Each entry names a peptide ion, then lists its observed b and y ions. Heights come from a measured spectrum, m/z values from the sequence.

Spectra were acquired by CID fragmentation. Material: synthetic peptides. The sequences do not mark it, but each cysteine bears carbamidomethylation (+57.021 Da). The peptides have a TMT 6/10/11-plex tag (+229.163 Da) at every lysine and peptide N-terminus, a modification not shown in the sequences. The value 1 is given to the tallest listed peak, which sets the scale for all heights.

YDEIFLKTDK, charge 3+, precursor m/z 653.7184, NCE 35
1) 376.2757 (0.460) = y1
2) 393.2336 (0.050) = b1
3) 475.3078 (0.100) = y4 2+
4) 491.3027 (0.060) = y2
5) 508.2605 (0.360) = b2
6) 531.8498 (0.140) = y5 2+
7) 592.3503 (0.180) = y3
8) 605.3840 (0.200) = y6 2+
9) 637.3031 (0.180) = b3
10) 661.9260 (0.120) = y7 2+
11) 684.4024 (0.250) = b7 2+
12) 726.4473 (0.540) = y8 2+
13) 734.9262 (0.070) = b8 2+
14) 750.3871 (0.100) = b4
15) 783.9608 (0.230) = y9 2+
16) 792.4397 (1.000) = b9 2+
17) 897.4556 (0.100) = b5
18) 949.6083 (0.060) = y4
19) 1010.5396 (0.060) = b6
20) 1062.6923 (0.020) = y5
21) 1209.7607 (0.020) = y6

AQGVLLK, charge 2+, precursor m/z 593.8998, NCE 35
1) 301.2073 (0.387) = b1
2) 376.2757 (0.901) = y1
3) 379.7705 (0.009) = y5 2+
4) 429.2659 (0.378) = b2
5) 443.7998 (0.018) = y6 2+
6) 486.2874 (0.324) = b3
7) 489.3598 (0.514) = y2
8) 585.3558 (1.000) = b4
9) 602.4438 (0.514) = y3
10) 698.4398 (0.459) = b5
11) 701.5123 (0.153) = y4
12) 758.5338 (0.541) = y5
13) 811.5239 (0.532) = b6
14) 886.5923 (0.351) = y6

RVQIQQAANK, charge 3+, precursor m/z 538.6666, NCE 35
1) 243.1735 (0.069) = b2 2+
2) 245.6630 (0.017) = y2 2+
3) 281.1815 (0.017) = y3 2+
4) 307.2028 (0.052) = b3 2+
5) 316.7001 (0.017) = y4 2+
6) 363.7448 (0.103) = b4 2+
7) 376.2757 (0.431) = y1
8) 380.7294 (0.052) = y5 2+
9) 386.2713 (0.086) = b1
10) 427.7741 (0.448) = b5 2+
11) 444.7587 (0.069) = y6 2+
12) 485.3397 (0.086) = b2
13) 490.3187 (0.535) = y2
14) 491.8034 (0.621) = b6 2+
15) 501.3007 (0.069) = y7 2+
16) 527.3220 (1.000) = b7 2+
17) 561.3558 (0.500) = y3
18) 562.8405 (0.379) = b8 2+
19) 565.3300 (0.017) = y8 2+
20) 613.3983 (0.069) = b3
21) 614.8642 (0.052) = y9 2+
22) 619.8620 (0.138) = b9 2+
23) 632.3929 (0.379) = y4
24) 726.4824 (0.086) = b4
25) 760.4515 (0.155) = y5
26) 854.5410 (0.103) = b5
27) 888.5101 (0.034) = y6
28) 982.5995 (0.034) = b6
29) 1053.6366 (0.017) = b7

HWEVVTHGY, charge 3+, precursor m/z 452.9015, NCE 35
1) 182.0812 (0.060) = y1
2) 239.1026 (0.210) = y2
3) 277.1579 (0.320) = b2 2+
4) 288.6425 (0.050) = y5 2+
5) 338.1767 (0.070) = y6 2+
6) 341.6791 (1.000) = b3 2+
7) 367.2291 (0.800) = b1
8) 376.1616 (0.090) = y3
9) 391.2133 (0.560) = b4 2+
10) 440.7476 (0.070) = b5 2+
11) 477.2092 (0.190) = y4
12) 491.2714 (0.070) = b6 2+
13) 495.7376 (0.190) = y8 2+
14) 553.3084 (0.170) = b2
15) 559.8008 (0.180) = b7 2+
16) 576.2776 (0.420) = y5
17) 588.3116 (0.100) = b8 2+
18) 675.3461 (0.610) = y6
19) 682.3510 (0.170) = b3
20) 781.4194 (0.030) = b4
21) 804.3887 (0.110) = y7
22) 880.4879 (0.030) = b5
23) 981.5355 (0.050) = b6

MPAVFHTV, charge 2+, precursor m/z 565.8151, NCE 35
1) 219.1339 (0.020) = y2
2) 356.1928 (0.050) = y3
3) 361.2107 (0.050) = b1
4) 456.7518 (0.430) = b6 2+
5) 458.2635 (0.030) = b2
6) 503.2613 (0.030) = y4
7) 507.2756 (1.000) = b7 2+
8) 529.3006 (0.020) = b3
9) 628.3690 (0.120) = b4
10) 770.4196 (0.050) = y7
11) 775.4374 (0.320) = b5
12) 912.4963 (0.050) = b6

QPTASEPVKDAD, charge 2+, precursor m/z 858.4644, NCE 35
1) 358.2288 (0.370) = b1
2) 455.2816 (0.020) = b2
3) 556.3292 (0.050) = b3
4) 627.3663 (0.060) = b4
5) 631.3273 (0.010) = y10 2+
6) 677.3668 (0.100) = y4
7) 679.8537 (0.060) = y11 2+
8) 698.9136 (0.210) = b9 2+
9) 714.3984 (0.060) = b5
10) 756.4271 (1.000) = b10 2+
11) 776.4351 (0.010) = y5
12) 791.9457 (0.250) = b11 2+
13) 843.4410 (0.180) = b6
14) 873.4879 (0.330) = y6
15) 940.4937 (0.010) = b7
16) 1002.5305 (0.050) = y7
17) 1039.5621 (0.060) = b8
18) 1089.5625 (0.120) = y8
19) 1160.5996 (0.060) = y9
20) 1261.6473 (0.020) = y10
21) 1358.7001 (0.540) = y11

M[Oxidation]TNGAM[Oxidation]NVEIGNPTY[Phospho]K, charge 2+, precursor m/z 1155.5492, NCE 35
1) 376.2757 (0.230) = y1
2) 377.2056 (0.070) = b1
3) 478.2533 (0.040) = b2
4) 592.2962 (0.070) = b3
5) 619.3054 (0.110) = y2
6) 649.3177 (0.050) = b4
7) 720.3531 (0.150) = y3
8) 795.8754 (0.020) = y11 2+
9) 817.4058 (0.850) = y4
10) 831.3940 (0.060) = y12 2+
11) 859.9047 (0.020) = y13 2+
12) 867.3902 (0.120) = b6
13) 916.9262 (0.050) = y14 2+
14) 931.4488 (0.190) = y5
15) 967.4501 (0.100) = y15 2+
16) 981.4331 (0.060) = b7
17) 988.4702 (0.860) = y6
18) 1080.5016 (0.320) = b8
19) 1101.5543 (1.000) = y7
20) 1209.5441 (0.300) = b9
21) 1230.5969 (0.140) = y8
22) 1322.6282 (0.340) = b10
23) 1329.6653 (0.130) = y9
24) 1379.6497 (0.070) = b11
25) 1443.7083 (0.120) = y10
26) 1493.6926 (0.220) = b12
27) 1590.7454 (0.040) = y11
28) 1661.7808 (0.040) = y12
29) 1718.8022 (0.090) = y13
30) 1832.8451 (0.010) = y14
31) 1933.8928 (0.040) = y15
32) 1934.8226 (0.100) = b15

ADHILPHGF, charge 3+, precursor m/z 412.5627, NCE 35
1) 166.0863 (0.151) = y1
2) 223.1077 (0.398) = y2
3) 277.1502 (0.828) = b3 2+
4) 285.6554 (0.022) = y5 2+
5) 301.2073 (0.043) = b1
6) 333.6923 (0.613) = b4 2+
7) 342.1974 (0.151) = y6 2+
8) 360.1666 (0.355) = y3
9) 390.2343 (0.398) = b5 2+
10) 416.2343 (0.247) = b2
11) 438.7607 (0.419) = b6 2+
12) 457.2194 (0.376) = y4
13) 507.2901 (0.451) = b7 2+
14) 535.8008 (0.344) = b8 2+
15) 553.2932 (1.000) = b3
16) 570.3035 (0.763) = y5
17) 666.3773 (0.086) = b4
18) 683.3875 (0.215) = y6
19) 779.4613 (0.290) = b5

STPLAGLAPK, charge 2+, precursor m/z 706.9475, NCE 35
1) 317.2022 (0.110) = b1
2) 376.2757 (0.130) = y1
3) 418.2499 (0.250) = b2
4) 473.3285 (1.000) = y2
5) 498.3262 (0.020) = y8 2+
6) 544.3656 (0.200) = y3
7) 548.8500 (0.010) = y9 2+
8) 628.3867 (0.190) = b4
9) 657.4497 (0.060) = y4
10) 699.4238 (0.170) = b5
11) 714.4711 (0.160) = y5
12) 756.4453 (0.120) = b6
13) 785.5082 (0.130) = y6
14) 869.5294 (0.300) = b7
15) 898.5923 (0.020) = y7
16) 940.5665 (0.650) = b8
17) 995.6451 (0.440) = y8
18) 1096.6927 (0.060) = y9

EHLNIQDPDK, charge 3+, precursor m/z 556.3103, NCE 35
1) 248.6395 (0.030) = b2 2+
2) 294.6814 (0.110) = y3 2+
3) 352.1948 (0.020) = y4 2+
4) 362.2030 (0.210) = b4 2+
5) 376.2757 (0.080) = y1
6) 416.2241 (0.020) = y5 2+
7) 418.7450 (0.180) = b5 2+
8) 472.7661 (0.020) = y6 2+
9) 482.7743 (0.330) = b6 2+
10) 491.3027 (0.050) = y2
11) 496.2717 (0.040) = b2
12) 529.7876 (0.010) = y7 2+
13) 540.2878 (1.000) = b7 2+
14) 586.3297 (0.010) = y8 2+
15) 588.3555 (0.520) = y3
16) 609.3558 (0.040) = b3
17) 646.3276 (0.030) = b9 2+
18) 703.3824 (0.180) = y4
19) 723.3987 (0.080) = b4
20) 831.4410 (0.070) = y5
21) 836.4828 (0.060) = b5
22) 944.5250 (0.010) = y6
23) 964.5413 (0.020) = b6
24) 1079.5682 (0.040) = b7